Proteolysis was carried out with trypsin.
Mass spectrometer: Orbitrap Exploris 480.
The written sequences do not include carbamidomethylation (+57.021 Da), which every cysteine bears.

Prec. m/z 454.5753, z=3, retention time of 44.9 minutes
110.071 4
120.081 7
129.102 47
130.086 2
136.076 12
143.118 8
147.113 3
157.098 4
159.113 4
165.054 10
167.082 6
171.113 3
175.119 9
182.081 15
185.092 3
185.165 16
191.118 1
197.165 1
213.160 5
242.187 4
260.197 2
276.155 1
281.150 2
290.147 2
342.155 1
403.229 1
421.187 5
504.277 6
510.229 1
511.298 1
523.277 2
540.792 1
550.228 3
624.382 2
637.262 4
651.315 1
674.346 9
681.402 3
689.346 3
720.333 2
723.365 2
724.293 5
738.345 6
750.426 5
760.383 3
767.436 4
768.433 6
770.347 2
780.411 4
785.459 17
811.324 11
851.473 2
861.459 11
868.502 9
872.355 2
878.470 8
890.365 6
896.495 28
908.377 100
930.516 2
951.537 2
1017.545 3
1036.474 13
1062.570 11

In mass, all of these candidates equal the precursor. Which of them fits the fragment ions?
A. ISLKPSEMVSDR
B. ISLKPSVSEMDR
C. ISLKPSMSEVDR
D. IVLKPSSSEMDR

It's D: IVLKPSSSEMDR.

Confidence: 99%
Fragment ions:
908.377: y(8)
185.165: a(2)
1036.474: y(9)
811.324: y(7)
175.119: y(1)
890.365: y(8)-H2O
724.293: y(6)
421.187: y(3)
213.160: b(2)
637.262: y(5)
550.228: y(4)
290.147: y(2)
510.229: y(9)-NH3++